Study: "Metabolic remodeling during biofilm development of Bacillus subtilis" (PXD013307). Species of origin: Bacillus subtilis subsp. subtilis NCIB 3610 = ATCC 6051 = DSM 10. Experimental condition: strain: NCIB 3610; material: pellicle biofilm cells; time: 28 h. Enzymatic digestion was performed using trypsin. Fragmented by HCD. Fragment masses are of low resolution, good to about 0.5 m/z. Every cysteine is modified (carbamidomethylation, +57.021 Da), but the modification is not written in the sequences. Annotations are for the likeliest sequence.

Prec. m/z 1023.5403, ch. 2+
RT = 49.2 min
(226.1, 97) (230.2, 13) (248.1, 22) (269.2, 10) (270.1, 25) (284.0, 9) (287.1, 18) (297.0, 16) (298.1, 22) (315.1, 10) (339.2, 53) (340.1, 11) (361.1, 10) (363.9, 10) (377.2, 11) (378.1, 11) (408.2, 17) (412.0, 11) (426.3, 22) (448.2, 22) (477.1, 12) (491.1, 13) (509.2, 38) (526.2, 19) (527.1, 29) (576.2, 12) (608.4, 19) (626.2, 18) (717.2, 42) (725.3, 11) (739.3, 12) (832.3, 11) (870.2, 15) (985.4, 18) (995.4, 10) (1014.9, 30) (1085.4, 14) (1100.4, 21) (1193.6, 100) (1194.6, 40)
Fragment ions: y3 (377.2); y7 (717.2); y8 (832.3); y9 (995.4); y11 (1193.6); b2 (226.1); b3 (339.2); b4 (426.3); b5 (527.1); b6 (626.2); b7 (725.3); b4-H2O (408.2); b5-H2O (509.2); b6-H2O (608.4); p-H2O^2+ (1014.9); y11 iso1 (1194.6)
Rank 1: PQLSTVVQPTYDIGAVAMR (99%)
Error: +2.2 ppm | Cleavages seen: 11 of 18 | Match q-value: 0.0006 | Protein: Catabolite control protein A (ccpA, P25144) | Location: 286-304 | Taxon: Bacillus subtilis